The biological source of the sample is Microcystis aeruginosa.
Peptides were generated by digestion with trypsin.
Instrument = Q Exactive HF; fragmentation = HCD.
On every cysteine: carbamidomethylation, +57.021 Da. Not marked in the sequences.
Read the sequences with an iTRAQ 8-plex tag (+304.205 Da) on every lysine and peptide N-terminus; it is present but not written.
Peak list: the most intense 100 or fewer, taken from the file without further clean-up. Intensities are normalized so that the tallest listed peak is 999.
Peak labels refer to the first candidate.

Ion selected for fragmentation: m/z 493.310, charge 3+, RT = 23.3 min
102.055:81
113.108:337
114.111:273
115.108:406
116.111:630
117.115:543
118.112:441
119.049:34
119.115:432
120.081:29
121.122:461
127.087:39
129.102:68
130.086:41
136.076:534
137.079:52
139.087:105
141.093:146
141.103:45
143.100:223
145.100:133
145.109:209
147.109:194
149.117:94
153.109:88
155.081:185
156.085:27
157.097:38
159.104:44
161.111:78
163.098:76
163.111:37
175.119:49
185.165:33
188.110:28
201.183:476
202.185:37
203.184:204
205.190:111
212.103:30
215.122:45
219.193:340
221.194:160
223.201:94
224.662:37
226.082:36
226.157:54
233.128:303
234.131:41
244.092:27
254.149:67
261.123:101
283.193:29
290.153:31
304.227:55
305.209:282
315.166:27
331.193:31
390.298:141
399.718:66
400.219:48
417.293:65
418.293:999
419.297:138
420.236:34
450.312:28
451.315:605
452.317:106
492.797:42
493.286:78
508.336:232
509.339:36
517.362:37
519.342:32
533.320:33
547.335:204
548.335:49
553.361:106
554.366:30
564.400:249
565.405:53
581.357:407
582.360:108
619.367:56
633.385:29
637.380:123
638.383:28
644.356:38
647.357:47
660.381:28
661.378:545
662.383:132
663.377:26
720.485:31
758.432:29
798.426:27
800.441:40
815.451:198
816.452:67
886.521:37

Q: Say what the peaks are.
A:
451.315 y1 +K
564.400 y2 +I
720.485 y4 +GV
418.293 b1 +L
547.335 b2 +E
661.378 b3 +N
758.432 b4 +P
815.451 b5 +G
644.356 b3-NH3
798.426 b5-NH3
390.298 a1
519.342 a2
633.385 a3
254.149 int PGV
102.055 imm(E)
305.209 whole tag
113.108 reporter ion
114.111 reporter ion
115.108 reporter ion
116.111 reporter ion
117.115 reporter ion
118.112 reporter ion
119.115 reporter ion
121.122 reporter ion
419.297 b1 13C
452.317 y1 13C
548.335 b2 13C
565.405 y2 13C
662.383 b3 13C
816.452 b5 13C

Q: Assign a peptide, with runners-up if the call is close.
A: LENPGVIK (secure)

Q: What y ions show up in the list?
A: y1, y2 and y4.

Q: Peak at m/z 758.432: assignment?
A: That's b4 at m/z 758.432, in other words the first 4 residues (LENP), charge 1+.

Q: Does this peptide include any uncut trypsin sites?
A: Zero missed sites.